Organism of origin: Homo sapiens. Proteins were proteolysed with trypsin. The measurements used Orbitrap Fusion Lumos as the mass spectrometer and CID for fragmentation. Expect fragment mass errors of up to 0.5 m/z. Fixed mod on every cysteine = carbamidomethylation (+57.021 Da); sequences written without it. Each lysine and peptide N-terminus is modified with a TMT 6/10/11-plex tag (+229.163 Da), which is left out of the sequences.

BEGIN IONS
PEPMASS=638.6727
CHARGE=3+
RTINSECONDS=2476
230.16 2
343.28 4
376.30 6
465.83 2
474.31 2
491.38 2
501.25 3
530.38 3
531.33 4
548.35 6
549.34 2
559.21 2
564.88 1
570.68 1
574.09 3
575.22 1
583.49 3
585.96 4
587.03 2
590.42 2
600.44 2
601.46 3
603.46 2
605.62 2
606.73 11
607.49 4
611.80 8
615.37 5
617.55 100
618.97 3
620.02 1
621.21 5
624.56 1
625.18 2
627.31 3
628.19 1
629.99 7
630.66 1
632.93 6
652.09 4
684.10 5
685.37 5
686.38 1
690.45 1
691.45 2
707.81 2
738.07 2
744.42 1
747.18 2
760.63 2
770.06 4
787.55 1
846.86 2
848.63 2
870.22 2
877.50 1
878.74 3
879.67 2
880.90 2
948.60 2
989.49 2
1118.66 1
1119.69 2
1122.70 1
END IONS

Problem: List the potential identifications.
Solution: RDGWPAM[Oxidation]GIHGDK
Posterior probability: 99%
Close rivals: n/a

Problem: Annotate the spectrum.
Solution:
mz,ion
343.28,y4++
376.30,y1
491.38,y2
501.25,b2
531.33,y3-NH3
548.35,y3
549.34,y3 isotope
585.96,y9++
606.73,b9-H2O++ or b9-NH3++
615.37,b9++
684.10,b10++
685.37,y4
686.38,y4 isotope
770.06,b12++

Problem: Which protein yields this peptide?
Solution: Probable ATP-dependent RNA helicase DDX5 (DDX5, P17844), residues 363 to 375.